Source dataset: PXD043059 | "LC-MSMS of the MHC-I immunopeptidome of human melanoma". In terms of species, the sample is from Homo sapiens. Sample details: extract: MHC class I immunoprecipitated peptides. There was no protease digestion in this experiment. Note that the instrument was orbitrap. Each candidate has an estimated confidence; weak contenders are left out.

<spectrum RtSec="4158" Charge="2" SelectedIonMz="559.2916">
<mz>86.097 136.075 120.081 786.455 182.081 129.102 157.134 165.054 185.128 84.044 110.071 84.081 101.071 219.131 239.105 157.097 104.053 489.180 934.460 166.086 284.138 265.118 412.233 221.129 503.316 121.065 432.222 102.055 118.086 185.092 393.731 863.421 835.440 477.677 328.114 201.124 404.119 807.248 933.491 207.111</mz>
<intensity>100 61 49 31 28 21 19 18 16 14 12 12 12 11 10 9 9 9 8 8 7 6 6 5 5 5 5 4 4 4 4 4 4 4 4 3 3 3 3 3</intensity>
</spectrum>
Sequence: SPM(ox)PWKGVTV 0.99
Intensity explained: 18%; Bond coverage: 5 of 9; From protein: Kelch-like protein 7 (KLHL7, Q8IXQ5); Position in protein: 512-521; Protein's organism: Homo sapiens; Neutral mass: 1116.569 Da
Assignments: 786.455 -> y7, 84.081 -> immonium K-17, 219.131 -> y2, 157.097 -> a2, 104.053 -> immonium M, 503.316 -> y5, 118.086 -> y1, 185.092 -> b2, 393.731 -> y7^2, 835.440 -> b8-64, 201.124 -> y2-18, 933.491 -> y8